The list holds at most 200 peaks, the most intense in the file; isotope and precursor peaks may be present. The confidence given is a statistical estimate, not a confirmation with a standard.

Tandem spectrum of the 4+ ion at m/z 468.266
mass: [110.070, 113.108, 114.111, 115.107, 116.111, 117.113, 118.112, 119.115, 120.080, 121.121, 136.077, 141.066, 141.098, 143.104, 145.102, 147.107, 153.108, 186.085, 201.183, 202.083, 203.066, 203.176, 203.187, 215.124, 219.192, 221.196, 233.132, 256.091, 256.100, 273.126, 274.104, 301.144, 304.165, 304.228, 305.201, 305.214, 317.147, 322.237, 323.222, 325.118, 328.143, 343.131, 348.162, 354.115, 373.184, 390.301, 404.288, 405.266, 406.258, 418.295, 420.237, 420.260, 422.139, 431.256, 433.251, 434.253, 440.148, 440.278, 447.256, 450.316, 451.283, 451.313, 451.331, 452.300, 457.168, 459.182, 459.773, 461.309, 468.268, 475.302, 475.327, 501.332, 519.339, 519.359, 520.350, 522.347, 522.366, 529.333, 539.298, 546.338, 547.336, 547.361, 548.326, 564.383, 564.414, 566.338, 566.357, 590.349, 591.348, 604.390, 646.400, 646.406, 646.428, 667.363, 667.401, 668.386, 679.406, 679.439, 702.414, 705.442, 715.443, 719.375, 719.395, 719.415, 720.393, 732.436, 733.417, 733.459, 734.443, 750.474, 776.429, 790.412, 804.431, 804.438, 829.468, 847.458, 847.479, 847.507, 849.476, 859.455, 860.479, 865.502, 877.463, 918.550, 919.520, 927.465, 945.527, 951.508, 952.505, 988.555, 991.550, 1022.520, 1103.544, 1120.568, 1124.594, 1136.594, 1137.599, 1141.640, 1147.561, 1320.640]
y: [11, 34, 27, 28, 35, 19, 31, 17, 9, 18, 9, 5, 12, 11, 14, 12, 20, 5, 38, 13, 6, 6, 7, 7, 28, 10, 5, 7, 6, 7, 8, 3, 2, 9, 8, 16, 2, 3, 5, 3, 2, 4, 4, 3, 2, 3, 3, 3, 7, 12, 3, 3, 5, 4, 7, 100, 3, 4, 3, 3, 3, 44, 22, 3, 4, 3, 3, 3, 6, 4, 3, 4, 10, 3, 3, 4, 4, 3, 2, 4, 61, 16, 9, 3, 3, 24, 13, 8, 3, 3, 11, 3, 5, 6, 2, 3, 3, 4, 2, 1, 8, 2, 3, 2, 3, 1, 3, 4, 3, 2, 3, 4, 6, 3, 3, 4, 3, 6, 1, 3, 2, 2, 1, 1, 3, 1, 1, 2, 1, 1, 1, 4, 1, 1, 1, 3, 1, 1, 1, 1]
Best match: [iTRAQ8plex]-ELVSNASDALDK[iTRAQ8plex]
Estimated probability: 0.99
Modifications: an iTRAQ 8-plex tag on the N-terminus and an iTRAQ 8-plex tag on K12
Chemical formula: C66[13C]14H136N20[15N]2O28
Theoretical neutral mass: 1869.0305 Da
Backbone bonds with an ion: 9 of 11
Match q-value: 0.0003
Measured neutral mass: 1869.035 Da
Order not shown by the fragments: S4-N5, A6-S7
Identified fragments:
| m/z | ion |
|---|---|
| 434.253 | b1 |
| 547.336 | b2 |
| 451.313 | y1 |
| 116.111 | reporter |
| 113.108 | reporter |
| 118.112 | reporter |
| 115.107 | reporter |
| 114.111 | reporter |
| 566.338 | y2 |
| 117.113 | reporter |
| 121.121 | reporter |
| 119.115 | reporter |
| 305.214 | tag ion |
| 519.339 | a2 |
| 548.326 | y2-H2O |
| 274.104 | int ASD |
| 715.443 | b4-H2O |
| 433.251 | y5²⁺ |
| 256.091 | int ASD-H2O |
| 406.258 | a1 |
| 679.439 | y3 |
| 847.479 | b5 |
| 529.333 | b2-H2O |
| 646.406 | b3 |
| 829.468 | b5-H2O |
| 750.474 | y4 |
| 865.502 | y5 |
| 1120.568 | b8 |
| 1103.544 | b8-NH3 |

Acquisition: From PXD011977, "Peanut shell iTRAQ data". Organism of origin: Arachis hypogaea. Sample conditions: run type: fraction series; material: shell; extract: high-pH reversed-phase peptide fraction; itraq channels: mixed treatment conditions. Peptides were produced with trypsin as the protease. The mass spectrometer was TripleTOF 5600.